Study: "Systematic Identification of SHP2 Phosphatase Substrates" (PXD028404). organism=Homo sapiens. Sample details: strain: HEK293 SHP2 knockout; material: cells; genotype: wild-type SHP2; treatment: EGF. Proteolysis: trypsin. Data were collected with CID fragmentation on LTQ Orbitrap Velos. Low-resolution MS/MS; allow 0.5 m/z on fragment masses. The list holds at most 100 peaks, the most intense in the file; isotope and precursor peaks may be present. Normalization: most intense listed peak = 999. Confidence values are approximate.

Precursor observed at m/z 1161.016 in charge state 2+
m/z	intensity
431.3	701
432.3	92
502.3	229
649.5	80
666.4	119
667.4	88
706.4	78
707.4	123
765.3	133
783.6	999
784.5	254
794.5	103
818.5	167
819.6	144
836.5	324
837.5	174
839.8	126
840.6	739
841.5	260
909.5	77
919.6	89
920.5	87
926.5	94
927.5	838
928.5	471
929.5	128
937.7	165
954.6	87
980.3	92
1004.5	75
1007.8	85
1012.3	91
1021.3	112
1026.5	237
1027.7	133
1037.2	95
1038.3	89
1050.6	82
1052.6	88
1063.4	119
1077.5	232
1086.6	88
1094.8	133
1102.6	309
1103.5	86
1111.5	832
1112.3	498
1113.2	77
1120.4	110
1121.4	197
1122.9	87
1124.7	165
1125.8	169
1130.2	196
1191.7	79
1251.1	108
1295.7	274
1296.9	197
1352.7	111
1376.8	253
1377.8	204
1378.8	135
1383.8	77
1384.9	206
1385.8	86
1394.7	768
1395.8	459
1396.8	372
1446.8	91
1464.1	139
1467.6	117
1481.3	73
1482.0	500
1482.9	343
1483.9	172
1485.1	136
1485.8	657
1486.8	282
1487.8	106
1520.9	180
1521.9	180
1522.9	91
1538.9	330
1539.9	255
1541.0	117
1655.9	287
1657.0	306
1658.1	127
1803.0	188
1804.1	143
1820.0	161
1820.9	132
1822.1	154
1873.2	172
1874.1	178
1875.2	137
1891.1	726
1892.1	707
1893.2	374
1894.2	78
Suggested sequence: NVM[Oxidation]SAFGLTDDQVSGPPSAPAED
Confidence: very strong
Modifications: oxidation on M3 | Chemical formula: C97H149N25O39S | Calculated monoisotopic mass: 2320.0165 Da | Backbone bonds with an ion: 11 of 22 | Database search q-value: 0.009 | Protein: Protein TFG (TFG, Q92734) | Protein positions: 180-202 | Residues the ladder does not order: N1-A5, G7-L8, D11-Q12, P16-S18, P20-D23
Ions assigned:
  783.6 y8
  927.5 y10
  1394.7 b13
  840.6 y9
  1891.1 b19
  1892.1 b19 isotope
  431.3 y4 or b4-NH3
  1485.8 y15
  1482.0 b14
  928.5 y10 isotope
  1395.8 b13 isotope
  1482.9 b14 isotope
  1538.9 b15
  836.5 b8
  1657.0 y17 isotope
  1655.9 y17
  1486.8 y15 isotope
  1295.7 b12
  841.5 y9 isotope
  1539.9 b15 isotope
  784.5 y8 isotope
  1376.8 b13-H2O
  1026.5 y11
  502.3 y5 or b5-NH3
  1384.9 y14
  1377.8 b13-H2O isotope
  1296.9 b12 isotope
  1803.0 y18
  1521.9 b15-H2O isotope
  1520.9 b15-H2O
  837.5 b8 isotope
  818.5 b8-H2O
  937.7 b9
  1820.0 b18
  1804.1 y18 isotope
  1820.9 b18 isotope
  666.4 b6
  919.6 b9-H2O
  1052.6 b10
  1385.8 y14 isotope
  649.5 b6-NH3
  706.4 b7-NH3